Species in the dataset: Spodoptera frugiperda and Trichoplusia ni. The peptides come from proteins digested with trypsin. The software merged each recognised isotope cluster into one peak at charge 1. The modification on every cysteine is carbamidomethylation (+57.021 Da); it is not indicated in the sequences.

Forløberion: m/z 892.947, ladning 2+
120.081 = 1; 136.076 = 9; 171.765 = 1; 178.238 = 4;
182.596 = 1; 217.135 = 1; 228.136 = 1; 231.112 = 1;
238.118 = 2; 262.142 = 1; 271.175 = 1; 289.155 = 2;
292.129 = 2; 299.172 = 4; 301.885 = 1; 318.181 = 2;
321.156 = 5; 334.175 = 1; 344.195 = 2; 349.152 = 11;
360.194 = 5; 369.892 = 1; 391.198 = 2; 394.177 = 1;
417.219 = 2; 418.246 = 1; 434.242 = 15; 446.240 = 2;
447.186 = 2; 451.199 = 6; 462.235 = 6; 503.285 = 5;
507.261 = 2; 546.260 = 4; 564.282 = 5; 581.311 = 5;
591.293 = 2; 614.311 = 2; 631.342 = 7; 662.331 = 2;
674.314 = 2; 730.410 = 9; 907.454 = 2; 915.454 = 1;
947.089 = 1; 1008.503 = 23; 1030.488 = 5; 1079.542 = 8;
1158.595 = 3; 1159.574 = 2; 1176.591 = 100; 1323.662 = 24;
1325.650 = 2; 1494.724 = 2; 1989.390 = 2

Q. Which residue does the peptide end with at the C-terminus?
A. The residue is lysine (K).

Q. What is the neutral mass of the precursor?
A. Multiplying (m/z − 1.00728) by 2 gives a neutral mass of 1783.879 Da.

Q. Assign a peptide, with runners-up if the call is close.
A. GAYGLFPAN[+0.9840]YVQLQDK (0.95)

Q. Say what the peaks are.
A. imm F 120.081, imm Y 136.076, internal VQ 228.136, y(2) 262.142, b(3) 292.129, internal GLF 318.181, a(4) 321.156, internal YGL 334.175, b(4) 349.152, internal YVQ 391.198, a(5) 434.242, internal PAN[+0.9840]Y 447.186, b(5) 462.235, y(4) 503.285, internal PAN[+0.9840]YV 546.260, b(6)-H2O 591.293, y(5)-NH3 614.311, y(5) 631.342, y(11)++ 662.331, internal PAN[+0.9840]YVQ 674.314, y(6) 730.410, y(8) 1008.503, y(9) 1079.542, y(10)-H2O 1158.595, y(10)-NH3 1159.574, y(10) 1176.591, y(11) 1323.662

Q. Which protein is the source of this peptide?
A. Src substrate cortactin isoform X1 (LOC118278106, A0A9R0DHL2, Spodoptera frugiperda), residues 513 to 528; it is shared, with other genes numbering 2.

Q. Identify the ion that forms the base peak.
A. m/z 1176.591: y(10), the last 10 residues (PANYVQLQDK), charge 1+.

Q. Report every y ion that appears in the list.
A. y2, y4, y5, y6, y8, y9, y10 and y11.

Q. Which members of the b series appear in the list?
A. b3, b4 and b5.